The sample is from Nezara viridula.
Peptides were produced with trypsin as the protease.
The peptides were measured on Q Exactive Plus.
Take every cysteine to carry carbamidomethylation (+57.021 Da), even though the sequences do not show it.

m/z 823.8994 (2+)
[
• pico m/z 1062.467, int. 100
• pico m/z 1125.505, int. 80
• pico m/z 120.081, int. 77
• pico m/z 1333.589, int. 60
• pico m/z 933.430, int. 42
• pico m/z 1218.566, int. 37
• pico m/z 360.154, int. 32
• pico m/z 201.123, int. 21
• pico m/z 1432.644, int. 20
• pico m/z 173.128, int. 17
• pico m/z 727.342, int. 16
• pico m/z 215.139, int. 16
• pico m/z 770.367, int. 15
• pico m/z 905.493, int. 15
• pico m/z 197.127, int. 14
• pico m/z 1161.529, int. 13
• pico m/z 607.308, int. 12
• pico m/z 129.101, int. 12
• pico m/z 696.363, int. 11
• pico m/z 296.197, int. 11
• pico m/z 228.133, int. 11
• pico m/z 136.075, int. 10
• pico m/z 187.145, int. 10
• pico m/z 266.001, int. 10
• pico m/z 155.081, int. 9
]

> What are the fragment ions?
y_5: 607.308
y_6: 770.367
y_7: 933.430
y_8: 1062.467
y_9: 1161.529
y_10: 1218.566
y_11: 1333.589
y_12: 1432.644
b_2: 215.139
b_2-H2O: 197.127
b_3-H2O: 296.197
b_7-H2O: 696.363
a_2: 187.145
internal TV-CO: 173.128
internal TV: 201.123
imm. Y: 136.075

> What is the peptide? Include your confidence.
LTVDGVEYYMVAMR - confident

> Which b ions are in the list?
b2.

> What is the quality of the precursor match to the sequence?
A theoretical m/z of 823.8995 puts the error at -0.1 ppm.

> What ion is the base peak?
Ion: y_8. m/z: 1062.467. Corresponds to the last 8 residues (EYYMVAMR), charge 1+.